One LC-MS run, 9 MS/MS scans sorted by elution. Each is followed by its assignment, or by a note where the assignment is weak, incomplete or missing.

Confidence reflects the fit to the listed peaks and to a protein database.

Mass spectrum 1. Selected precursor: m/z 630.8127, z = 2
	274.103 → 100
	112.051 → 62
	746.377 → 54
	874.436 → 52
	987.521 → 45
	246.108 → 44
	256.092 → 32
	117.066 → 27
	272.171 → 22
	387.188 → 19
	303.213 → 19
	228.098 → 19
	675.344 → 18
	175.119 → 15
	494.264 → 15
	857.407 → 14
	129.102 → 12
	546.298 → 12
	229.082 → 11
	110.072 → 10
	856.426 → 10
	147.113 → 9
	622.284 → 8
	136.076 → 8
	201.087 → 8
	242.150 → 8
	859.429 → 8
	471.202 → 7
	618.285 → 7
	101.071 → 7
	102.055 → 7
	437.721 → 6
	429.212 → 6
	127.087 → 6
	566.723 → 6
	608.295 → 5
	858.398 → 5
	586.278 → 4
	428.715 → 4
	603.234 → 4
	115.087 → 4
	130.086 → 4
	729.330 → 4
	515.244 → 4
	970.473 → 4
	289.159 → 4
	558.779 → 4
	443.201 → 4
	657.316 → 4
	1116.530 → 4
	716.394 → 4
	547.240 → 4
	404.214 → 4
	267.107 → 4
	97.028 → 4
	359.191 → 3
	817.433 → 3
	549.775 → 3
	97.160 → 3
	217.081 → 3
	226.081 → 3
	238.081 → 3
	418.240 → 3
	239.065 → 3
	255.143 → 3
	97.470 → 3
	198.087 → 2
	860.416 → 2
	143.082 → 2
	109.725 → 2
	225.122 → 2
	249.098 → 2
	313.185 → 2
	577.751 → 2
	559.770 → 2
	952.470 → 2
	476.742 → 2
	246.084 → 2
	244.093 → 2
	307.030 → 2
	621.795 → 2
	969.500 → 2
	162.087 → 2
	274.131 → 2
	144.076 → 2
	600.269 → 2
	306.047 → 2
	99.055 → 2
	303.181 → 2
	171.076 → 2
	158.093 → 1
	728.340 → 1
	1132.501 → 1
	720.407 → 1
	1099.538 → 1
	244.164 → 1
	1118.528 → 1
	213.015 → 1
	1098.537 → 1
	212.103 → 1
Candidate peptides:
1) (cam)-SEIQAEQDRK, 85%
2) other, 15%
Modifications: carbamidomethylation on the N-terminus; Error: +0.2 ppm; Bond coverage: 9 of 9; Species: Mus musculus
Fragment annotation: {"imm(Q)": 101.071, "imm(E)": 102.055, "a1": 117.066, "y1-H2O": 129.102, "y1-NH3": 130.086, "y1": 147.113, "internal AE": 201.087, "internal IQ": 242.150, "internal QD": 244.093, "a2": 246.108, "b2-H2O": 256.092, "b2": 274.103, "y2": 303.213, "internal IQA": 313.185, "a3": 359.191, "b3": 387.188, "y3": 418.240, "y7-H2O 2+": 428.715, "y7-NH3 2+": 429.212, "y7 2+": 437.721, "y8 2+": 494.264, "b4": 515.244, "y4": 546.298, "y9-H2O 2+": 549.775, "y9 2+": 558.779, "b5": 586.278, "y5": 675.344, "y6": 746.377, "y7-H2O": 856.426, "y7-NH3": 857.407, "y7": 874.436, "y8": 987.521, "y9-NH3": 1099.538}

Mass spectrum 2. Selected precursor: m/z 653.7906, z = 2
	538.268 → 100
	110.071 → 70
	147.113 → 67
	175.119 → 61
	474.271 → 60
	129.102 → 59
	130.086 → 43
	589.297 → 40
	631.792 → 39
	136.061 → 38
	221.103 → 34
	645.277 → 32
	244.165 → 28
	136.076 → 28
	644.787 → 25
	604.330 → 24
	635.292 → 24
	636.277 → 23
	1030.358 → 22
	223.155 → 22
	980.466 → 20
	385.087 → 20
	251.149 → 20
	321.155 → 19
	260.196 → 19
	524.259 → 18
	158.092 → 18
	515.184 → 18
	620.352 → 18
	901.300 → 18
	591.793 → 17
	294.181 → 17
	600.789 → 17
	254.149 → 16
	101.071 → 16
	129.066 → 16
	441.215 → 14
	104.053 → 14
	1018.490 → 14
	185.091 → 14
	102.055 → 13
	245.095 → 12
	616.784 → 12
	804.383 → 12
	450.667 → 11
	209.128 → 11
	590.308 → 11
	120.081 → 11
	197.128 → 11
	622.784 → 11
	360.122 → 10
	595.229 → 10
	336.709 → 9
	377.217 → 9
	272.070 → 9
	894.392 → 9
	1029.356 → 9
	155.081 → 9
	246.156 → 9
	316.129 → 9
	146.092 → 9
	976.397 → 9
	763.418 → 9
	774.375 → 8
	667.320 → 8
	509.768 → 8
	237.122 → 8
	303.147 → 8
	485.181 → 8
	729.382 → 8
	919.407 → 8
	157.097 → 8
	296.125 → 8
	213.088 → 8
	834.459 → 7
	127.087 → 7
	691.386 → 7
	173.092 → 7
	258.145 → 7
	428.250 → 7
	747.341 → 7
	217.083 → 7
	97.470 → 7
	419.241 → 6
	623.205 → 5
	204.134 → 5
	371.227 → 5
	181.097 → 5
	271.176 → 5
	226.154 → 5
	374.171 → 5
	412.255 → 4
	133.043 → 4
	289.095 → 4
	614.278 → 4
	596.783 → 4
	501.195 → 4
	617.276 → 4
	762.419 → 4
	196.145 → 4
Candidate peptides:
1) QC(cam)VDHYN(deam)EIK, 95%
Modifications: carbamidomethylation on C2 and deamidation on N7; Error: +0.5 ppm; Bond coverage: 6 of 9; Species: Mus musculus
Fragment annotation: {"a1": 101.071, "imm(E)": 102.055, "imm(H)": 110.071, "y1-H2O": 129.102, "y1-NH3": 130.086, "imm(C(cam))": 133.043, "imm(Y)": 136.076, "y1": 147.113, "y2": 260.196, "b2-NH3": 272.070, "b2": 289.095, "y3-H2O": 371.227, "b7-H2O 2+": 450.667, "b4-H2O": 485.181, "b8-H2O 2+": 515.184, "precursor-H2O 2+": 644.787, "precursor-NH3 2+": 645.277, "y5": 667.320, "y6": 804.383, "b7-NH3": 901.300, "y7": 919.407, "y8": 1018.490, "b8-H2O": 1029.356, "b8-NH3": 1030.358}

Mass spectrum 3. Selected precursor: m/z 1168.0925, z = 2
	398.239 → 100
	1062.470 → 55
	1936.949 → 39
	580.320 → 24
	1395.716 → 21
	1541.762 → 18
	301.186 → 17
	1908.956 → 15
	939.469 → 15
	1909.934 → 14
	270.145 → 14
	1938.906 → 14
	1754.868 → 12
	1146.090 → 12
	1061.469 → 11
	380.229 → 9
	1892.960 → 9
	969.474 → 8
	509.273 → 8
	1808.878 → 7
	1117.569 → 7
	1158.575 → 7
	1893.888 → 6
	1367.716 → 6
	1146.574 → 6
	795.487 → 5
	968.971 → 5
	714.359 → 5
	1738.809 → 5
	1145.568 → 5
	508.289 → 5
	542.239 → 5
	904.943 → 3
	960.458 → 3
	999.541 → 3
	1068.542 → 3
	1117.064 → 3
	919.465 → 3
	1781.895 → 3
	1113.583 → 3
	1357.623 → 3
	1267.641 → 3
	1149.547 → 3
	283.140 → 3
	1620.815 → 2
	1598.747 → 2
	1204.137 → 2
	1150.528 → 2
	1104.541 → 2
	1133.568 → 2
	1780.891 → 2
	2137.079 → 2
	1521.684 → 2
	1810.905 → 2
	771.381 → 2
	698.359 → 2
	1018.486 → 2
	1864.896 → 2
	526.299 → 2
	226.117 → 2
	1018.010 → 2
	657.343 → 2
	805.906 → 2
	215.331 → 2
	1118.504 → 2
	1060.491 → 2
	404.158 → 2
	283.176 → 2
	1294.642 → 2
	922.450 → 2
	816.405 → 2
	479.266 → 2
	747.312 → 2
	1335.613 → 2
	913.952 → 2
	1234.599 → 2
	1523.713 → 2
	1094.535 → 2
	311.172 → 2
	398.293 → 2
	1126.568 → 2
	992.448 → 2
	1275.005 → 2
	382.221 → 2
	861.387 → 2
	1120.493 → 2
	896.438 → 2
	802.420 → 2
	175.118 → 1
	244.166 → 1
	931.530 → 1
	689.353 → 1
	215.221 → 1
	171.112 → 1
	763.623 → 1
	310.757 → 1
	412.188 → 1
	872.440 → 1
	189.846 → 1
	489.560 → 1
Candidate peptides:
1) TPPQRPPPQGGPGQPQGMQPPGK at M+1, 99%
Modifications: none; Bond coverage: 13 of 22; Species: Mus musculus
Fragment annotation: {"a2": 171.112, "internal PQ": 226.117, "internal PQG": 283.140, "y3-H2O": 283.176, "y3": 301.186, "y4-H2O": 380.229, "internal PQR": 382.221, "y4": 398.239, "y5-NH3": 509.273, "y5": 526.299, "internal PQGMQ": 542.239, "b5": 580.320, "y6": 657.343, "b14-H2O 2+": 689.353, "b14 2+": 698.359, "y7": 714.359, "b18-NH3 2+": 896.438, "b18 2+": 904.943, "y9-NH3": 922.450, "y9": 939.469, "b19-NH3 2+": 960.458, "b19 2+": 968.971, "b19 2+ iso1": 969.474, "b9": 999.541, "y21 2+": 1068.542, "b22 2+": 1094.535, "b11": 1113.583, "y22 2+": 1117.064, "y22 2+ iso1": 1117.569, "precursor-H2O 2+": 1158.575, "b13": 1267.641, "a14": 1367.716, "b14": 1395.716, "b16": 1620.815, "y18": 1754.868, "a18": 1780.891, "a18 iso1": 1781.895, "b18": 1808.878, "a19": 1908.956, "b19": 1936.949}

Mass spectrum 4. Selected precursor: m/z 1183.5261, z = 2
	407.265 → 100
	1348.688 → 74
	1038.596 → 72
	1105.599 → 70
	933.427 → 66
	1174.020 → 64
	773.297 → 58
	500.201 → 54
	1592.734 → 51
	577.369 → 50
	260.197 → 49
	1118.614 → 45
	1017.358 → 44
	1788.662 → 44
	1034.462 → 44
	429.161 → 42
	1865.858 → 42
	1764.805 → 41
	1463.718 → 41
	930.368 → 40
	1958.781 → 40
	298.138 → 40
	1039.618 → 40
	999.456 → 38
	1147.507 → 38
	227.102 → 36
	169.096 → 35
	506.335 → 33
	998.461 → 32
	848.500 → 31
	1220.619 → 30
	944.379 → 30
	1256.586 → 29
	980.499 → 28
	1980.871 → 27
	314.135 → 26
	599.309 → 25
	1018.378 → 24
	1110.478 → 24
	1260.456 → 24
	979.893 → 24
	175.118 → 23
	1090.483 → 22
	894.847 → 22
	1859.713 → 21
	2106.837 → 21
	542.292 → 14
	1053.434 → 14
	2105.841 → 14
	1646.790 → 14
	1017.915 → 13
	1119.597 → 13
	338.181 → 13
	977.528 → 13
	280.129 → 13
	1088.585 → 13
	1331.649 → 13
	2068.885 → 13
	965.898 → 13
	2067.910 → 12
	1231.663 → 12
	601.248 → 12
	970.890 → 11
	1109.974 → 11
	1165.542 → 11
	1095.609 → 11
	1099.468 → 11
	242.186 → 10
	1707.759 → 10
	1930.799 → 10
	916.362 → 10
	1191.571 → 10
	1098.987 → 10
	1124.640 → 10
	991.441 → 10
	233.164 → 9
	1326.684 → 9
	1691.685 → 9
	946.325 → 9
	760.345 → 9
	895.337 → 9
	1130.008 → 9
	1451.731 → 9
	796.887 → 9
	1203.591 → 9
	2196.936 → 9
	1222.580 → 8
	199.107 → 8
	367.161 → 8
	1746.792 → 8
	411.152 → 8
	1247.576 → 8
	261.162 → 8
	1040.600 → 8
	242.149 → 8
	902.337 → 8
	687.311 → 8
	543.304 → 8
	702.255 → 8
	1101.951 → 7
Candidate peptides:
1) APESDTGDEDQDQERDAVFLK at M+1, 99%
Modifications: none; Bond coverage: 19 of 20; Species: Mus musculus
Fragment annotation: {"b2": 169.096, "internal PE-CO": 199.107, "internal PE": 227.102, "internal FL-CO": 233.164, "y2-H2O": 242.186, "y2": 260.197, "internal FL": 261.162, "b3-H2O": 280.129, "b3": 298.138, "internal PES": 314.135, "b4-H2O": 367.161, "y3": 407.265, "internal PESD": 429.161, "b5": 500.201, "y4": 506.335, "y5": 577.369, "b6": 601.248, "b8": 773.297, "y13 2+": 796.887, "y7": 848.500, "b16 2+": 894.847, "b9": 902.337, "b17 2+": 930.368, "y16 2+": 933.427, "b18-H2O 2+": 970.890, "y8": 977.528, "b18 2+": 979.893, "b10": 1017.358, "y18 2+": 1034.462, "b19 2+": 1053.434, "y9-NH3": 1088.585, "y19-NH3 2+": 1090.483, "y19 2+": 1098.987, "y9": 1105.599, "b20 2+": 1109.974, "b20 2+ iso1": 1110.478, "y20 2+": 1147.507, "precursor-H2O 2+": 1174.020, "y10-NH3": 1203.591, "y10": 1220.619, "b12": 1260.456, "y11-NH3": 1331.649, "y11": 1348.688, "y12": 1463.718, "y13": 1592.734, "y14": 1707.759, "y15-H2O": 1746.792, "y15": 1764.805, "b16": 1788.662, "b17": 1859.713, "y16": 1865.858, "a18": 1930.799, "b18": 1958.781, "y17": 1980.871, "y18": 2067.910, "b19": 2105.841, "b19 iso1": 2106.837, "y19": 2196.936}

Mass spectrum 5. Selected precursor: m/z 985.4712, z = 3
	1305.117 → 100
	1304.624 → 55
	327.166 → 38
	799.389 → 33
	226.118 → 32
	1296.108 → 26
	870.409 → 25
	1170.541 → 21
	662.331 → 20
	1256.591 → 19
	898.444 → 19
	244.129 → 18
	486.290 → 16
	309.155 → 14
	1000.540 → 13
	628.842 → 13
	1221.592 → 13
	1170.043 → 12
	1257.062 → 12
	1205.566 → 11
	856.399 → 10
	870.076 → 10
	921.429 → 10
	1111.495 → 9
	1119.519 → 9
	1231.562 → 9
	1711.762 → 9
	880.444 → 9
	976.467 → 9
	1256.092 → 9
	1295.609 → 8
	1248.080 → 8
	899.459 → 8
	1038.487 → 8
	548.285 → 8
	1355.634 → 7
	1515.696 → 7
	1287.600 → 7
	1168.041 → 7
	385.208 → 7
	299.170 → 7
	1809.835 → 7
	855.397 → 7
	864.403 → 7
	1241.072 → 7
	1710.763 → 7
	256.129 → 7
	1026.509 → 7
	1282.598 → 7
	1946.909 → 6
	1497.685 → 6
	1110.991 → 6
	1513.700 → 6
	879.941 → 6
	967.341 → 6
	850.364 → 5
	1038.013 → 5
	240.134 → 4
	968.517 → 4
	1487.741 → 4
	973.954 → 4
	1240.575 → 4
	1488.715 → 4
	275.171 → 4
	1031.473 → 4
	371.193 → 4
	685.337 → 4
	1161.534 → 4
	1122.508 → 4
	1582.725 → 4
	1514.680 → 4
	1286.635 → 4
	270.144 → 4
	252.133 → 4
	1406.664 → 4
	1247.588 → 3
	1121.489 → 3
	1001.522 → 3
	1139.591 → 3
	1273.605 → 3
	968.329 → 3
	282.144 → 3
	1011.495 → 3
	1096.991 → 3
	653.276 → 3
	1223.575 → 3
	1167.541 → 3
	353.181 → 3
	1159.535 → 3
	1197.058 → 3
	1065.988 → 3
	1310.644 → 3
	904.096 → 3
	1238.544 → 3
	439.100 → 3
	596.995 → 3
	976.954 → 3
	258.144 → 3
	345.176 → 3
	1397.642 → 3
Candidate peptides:
1) AATTPTATYNSDRDNSFLQVHNC(cam)IQK at M+2, 99%
Modifications: carbamidomethylation on C23; Bond coverage: 15 of 25; Species: Mus musculus
Fragment annotation: {"b3-H2O": 226.118, "b3": 244.129, "internal PTA-H2O": 252.133, "y2-NH3": 258.144, "internal PTA": 270.144, "y2": 275.171, "b4-H2O": 327.166, "b4": 345.176, "internal ATTP": 371.193, "y4": 548.285, "y5": 662.331, "y6": 799.389, "y14 2+": 879.941, "y14 2+ iso1": 880.444, "y7": 898.444, "y8": 1026.509, "y18-NH3 2+": 1110.991, "y18-NH3 2+ iso1": 1111.495, "y18 2+": 1119.519, "y9": 1139.591, "y19-NH3 2+": 1161.534, "y19 2+": 1170.043, "y19 2+ iso1": 1170.541, "y20-NH3 2+": 1197.058, "y20 2+": 1205.566, "y21-NH3 2+": 1247.588, "y21-NH3 2+ iso1": 1248.080, "y21 2+": 1256.092, "y21 2+ iso1": 1256.591, "y22-H2O 2+": 1295.609, "y22-NH3 2+": 1296.108, "y22 2+": 1304.624, "y22 2+ iso1": 1305.117, "y12": 1487.741}

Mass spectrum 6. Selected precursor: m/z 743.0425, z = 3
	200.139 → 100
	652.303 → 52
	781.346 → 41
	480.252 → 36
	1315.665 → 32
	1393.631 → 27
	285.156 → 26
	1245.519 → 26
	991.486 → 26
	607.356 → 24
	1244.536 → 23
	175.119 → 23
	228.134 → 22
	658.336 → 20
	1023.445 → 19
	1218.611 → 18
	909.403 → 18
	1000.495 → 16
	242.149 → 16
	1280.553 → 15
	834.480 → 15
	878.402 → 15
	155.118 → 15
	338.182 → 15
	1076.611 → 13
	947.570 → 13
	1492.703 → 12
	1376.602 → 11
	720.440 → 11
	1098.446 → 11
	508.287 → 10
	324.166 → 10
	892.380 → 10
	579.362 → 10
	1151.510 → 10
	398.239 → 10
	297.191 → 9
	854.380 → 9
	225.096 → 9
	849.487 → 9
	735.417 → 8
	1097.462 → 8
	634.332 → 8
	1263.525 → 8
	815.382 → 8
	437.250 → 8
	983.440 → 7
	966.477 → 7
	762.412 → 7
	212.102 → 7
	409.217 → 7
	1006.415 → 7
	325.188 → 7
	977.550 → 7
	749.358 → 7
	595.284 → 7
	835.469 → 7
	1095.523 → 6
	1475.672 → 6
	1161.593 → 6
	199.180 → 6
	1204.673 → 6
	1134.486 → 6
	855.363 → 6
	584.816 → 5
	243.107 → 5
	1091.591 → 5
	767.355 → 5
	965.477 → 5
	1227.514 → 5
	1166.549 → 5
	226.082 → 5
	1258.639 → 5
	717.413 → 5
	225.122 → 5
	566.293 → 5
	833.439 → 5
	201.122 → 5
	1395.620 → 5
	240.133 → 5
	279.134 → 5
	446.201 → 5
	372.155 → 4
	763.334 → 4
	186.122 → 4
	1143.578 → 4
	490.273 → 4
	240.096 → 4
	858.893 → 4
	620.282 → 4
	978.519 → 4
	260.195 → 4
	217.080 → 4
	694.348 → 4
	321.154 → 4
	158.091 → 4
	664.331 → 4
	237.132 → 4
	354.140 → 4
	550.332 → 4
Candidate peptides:
1) (cam)-AVGLISHVLEQNQEGDAAYR, 65%
2) other, 35%
Fragment annotation: {"y1-NH3": 158.091, "y1": 175.119, "a2": 200.139, "internal IS": 201.122, "internal SH": 225.096, "b2": 228.134, "internal HV": 237.132, "internal QN": 243.107, "b3": 285.156, "y2-NH3": 321.154, "internal SHV": 324.166, "y2": 338.182, "b4": 398.239, "y3": 409.217, "internal ISHV": 437.250, "y8-H2O 2+": 446.201, "y4": 480.252, "y5": 595.284, "y6": 652.303, "b7-H2O": 717.413, "b7": 735.417, "y7-H2O": 763.334, "y7": 781.346, "y14 2+": 815.382, "b8": 834.480, "y15 2+": 858.893, "y8-NH3": 892.380, "y8": 909.403, "b9": 947.570, "y18-H2O 2+": 991.486, "y18 2+": 1000.495, "y9-NH3": 1006.415, "y9": 1023.445, "b10": 1076.611, "y10-NH3": 1134.486, "y10": 1151.510, "b11": 1204.673, "y11-NH3": 1263.525, "y11": 1280.553, "y12-NH3": 1376.602, "y12": 1393.631, "y13-NH3": 1475.672, "y13": 1492.703}

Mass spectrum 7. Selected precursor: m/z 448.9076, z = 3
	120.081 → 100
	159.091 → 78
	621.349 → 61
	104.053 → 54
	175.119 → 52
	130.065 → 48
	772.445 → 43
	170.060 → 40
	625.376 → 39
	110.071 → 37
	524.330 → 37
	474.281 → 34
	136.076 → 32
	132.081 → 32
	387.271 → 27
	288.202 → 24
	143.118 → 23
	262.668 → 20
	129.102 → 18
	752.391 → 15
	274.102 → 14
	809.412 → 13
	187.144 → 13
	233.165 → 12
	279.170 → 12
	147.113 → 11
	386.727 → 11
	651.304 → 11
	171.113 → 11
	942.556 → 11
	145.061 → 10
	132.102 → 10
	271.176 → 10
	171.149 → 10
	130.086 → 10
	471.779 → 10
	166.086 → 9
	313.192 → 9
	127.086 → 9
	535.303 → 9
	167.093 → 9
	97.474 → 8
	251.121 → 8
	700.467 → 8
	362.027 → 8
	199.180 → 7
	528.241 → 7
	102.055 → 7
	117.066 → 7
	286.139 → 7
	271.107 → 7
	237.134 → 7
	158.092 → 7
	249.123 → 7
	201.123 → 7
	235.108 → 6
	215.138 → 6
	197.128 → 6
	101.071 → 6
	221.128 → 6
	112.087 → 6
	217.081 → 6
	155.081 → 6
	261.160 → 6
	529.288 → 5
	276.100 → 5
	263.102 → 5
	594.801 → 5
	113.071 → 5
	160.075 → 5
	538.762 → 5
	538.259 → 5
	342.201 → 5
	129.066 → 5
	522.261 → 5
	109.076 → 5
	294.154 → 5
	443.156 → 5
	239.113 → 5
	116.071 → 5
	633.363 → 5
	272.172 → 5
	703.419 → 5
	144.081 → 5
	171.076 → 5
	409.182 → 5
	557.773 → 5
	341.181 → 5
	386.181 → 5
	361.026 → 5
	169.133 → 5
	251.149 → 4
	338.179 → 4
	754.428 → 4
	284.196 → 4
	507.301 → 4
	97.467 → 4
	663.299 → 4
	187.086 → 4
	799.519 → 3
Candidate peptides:
1) WTDGLFTHVLR, 99%
Modifications: none; Error: +1.7 ppm; Bond coverage: 8 of 10; Species: Mus musculus
Fragment annotation: {"imm(H)": 110.071, "imm(R-NH3)": 112.087, "imm(F)": 120.081, "y1-NH3": 158.092, "imm(W)": 159.091, "y1": 175.119, "y4 2+": 262.668, "y2-NH3": 271.176, "internal TDG": 274.102, "internal DGL": 286.139, "y2": 288.202, "y5 2+": 313.192, "internal THV": 338.179, "internal FTH": 386.181, "y6 2+": 386.727, "y3": 387.271, "y8 2+": 471.779, "y4-NH3": 507.301, "y4": 524.330, "y9 2+": 529.288, "y5": 625.376, "y6-H2O": 754.428, "y6": 772.445, "y8": 942.556}

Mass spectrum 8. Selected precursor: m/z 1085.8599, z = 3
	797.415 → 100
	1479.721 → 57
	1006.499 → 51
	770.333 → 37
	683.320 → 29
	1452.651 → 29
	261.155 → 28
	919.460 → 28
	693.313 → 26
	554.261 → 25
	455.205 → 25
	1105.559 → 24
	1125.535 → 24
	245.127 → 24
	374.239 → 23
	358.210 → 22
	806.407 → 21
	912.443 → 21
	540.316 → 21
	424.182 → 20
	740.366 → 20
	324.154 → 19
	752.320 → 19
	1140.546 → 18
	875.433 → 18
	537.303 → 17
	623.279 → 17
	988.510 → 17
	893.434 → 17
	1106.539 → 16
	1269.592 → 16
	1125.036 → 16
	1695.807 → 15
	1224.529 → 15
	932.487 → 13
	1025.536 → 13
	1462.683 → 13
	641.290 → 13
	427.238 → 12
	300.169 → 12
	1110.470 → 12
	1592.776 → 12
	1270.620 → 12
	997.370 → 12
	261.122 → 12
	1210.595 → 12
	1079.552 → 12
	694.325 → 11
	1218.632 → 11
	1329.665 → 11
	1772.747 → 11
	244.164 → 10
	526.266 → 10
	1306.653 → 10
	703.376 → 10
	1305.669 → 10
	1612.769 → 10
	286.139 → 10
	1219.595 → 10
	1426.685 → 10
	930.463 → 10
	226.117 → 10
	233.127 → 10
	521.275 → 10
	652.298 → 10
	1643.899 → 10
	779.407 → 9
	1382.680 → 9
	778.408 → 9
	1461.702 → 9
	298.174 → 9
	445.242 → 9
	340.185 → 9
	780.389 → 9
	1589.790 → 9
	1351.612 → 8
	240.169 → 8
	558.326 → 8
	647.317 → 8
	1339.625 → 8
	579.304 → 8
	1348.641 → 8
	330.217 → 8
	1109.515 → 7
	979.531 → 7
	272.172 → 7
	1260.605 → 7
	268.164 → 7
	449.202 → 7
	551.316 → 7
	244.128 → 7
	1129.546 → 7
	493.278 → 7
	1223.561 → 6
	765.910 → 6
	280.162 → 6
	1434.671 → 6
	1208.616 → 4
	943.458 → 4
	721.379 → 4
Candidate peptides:
1) SLPFIYGDIPPEMVSEPLEDLDPYYINK at M+1, 90%
Modifications: none; Bond coverage: 19 of 27; Species: Mus musculus
Fragment annotation: {"y2-NH3": 244.128, "y2": 261.155, "b3-H2O": 280.162, "internal GDI": 286.139, "b3": 298.174, "internal PPE": 324.154, "internal EPL": 340.185, "internal LPF": 358.210, "y3": 374.239, "internal PYY": 424.182, "b4-H2O": 427.238, "b4": 445.242, "internal IYGD": 449.202, "internal PFIY": 521.275, "y4": 537.303, "b5-H2O": 540.316, "internal YYIN": 554.261, "b5": 558.326, "internal PPEMVS": 641.290, "y11-NH3 2+": 683.320, "b6-H2O": 703.376, "b6": 721.379, "y12 2+": 740.366, "b7": 778.408, "b7 iso1": 779.407, "y6-NH3": 780.389, "y6": 797.415, "b8-H2O": 875.433, "b8": 893.434, "y7": 912.443, "b9-H2O": 988.510, "y8": 1025.536, "y19 2+": 1125.036, "y19 2+ iso1": 1125.535, "y9": 1140.546, "y10": 1269.592, "b12": 1329.665, "y11": 1382.680, "y12-H2O": 1461.702, "y12-NH3": 1462.683, "y12": 1479.721, "y14": 1695.807}

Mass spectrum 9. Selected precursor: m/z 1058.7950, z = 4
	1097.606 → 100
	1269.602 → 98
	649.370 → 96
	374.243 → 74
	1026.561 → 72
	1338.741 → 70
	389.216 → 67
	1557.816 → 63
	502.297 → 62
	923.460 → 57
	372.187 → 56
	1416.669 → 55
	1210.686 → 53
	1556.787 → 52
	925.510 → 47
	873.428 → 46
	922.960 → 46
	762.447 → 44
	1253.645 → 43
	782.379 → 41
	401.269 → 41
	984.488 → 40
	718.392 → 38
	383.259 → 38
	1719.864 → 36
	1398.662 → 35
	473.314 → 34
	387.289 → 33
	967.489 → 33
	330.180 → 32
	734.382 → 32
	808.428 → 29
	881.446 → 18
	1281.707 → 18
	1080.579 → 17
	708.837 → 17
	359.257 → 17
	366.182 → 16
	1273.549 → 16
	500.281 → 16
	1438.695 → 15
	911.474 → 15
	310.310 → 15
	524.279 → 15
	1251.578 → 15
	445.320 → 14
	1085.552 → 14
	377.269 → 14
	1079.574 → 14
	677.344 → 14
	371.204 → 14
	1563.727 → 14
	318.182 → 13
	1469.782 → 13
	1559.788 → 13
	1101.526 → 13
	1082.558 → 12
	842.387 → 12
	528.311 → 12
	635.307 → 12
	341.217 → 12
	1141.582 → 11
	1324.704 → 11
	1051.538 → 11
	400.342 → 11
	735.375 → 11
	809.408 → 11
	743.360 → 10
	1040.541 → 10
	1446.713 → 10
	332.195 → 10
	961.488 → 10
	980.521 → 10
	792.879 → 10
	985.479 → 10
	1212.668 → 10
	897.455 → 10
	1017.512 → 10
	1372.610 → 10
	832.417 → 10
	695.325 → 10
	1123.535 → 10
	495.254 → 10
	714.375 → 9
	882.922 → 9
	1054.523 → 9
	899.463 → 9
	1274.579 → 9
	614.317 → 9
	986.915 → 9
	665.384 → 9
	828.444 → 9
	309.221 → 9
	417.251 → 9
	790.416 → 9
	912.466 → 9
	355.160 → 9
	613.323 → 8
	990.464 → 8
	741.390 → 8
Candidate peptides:
1) IFLVGDYSSSAEFFVTVAVFAFLYSMGALATYIFLQNK at M+2, 99%
Modifications: none; Bond coverage: 19 of 37; Species: Mus musculus
Fragment annotation: {"internal AVF": 318.182, "internal AFL": 332.195, "internal FAF": 366.182, "y3-H2O": 371.204, "y3-NH3": 372.187, "b3": 374.243, "y3": 389.216, "internal FLVG": 417.251, "a4": 445.320, "b4": 473.314, "y4": 502.297, "y5": 649.370, "y6": 762.447, "b7-H2O": 790.416, "b7": 808.428, "y7": 925.510, "y18-NH3 2+": 1017.512, "y8": 1026.561, "y9-H2O": 1079.574, "y9-NH3": 1080.579, "y9": 1097.606, "y10": 1210.686, "b12-H2O": 1251.578, "b12": 1269.602, "y11": 1281.707, "y12": 1338.741, "b13-H2O": 1398.662, "b13": 1416.669, "y13": 1469.782, "y14": 1556.787, "b14": 1563.727, "y15": 1719.864}

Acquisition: The origin of the sample is Mus musculus. Sample conditions: genotype: wild type. The sample was digested using trypsin. Run on Q Exactive Plus, fragmented with HCD.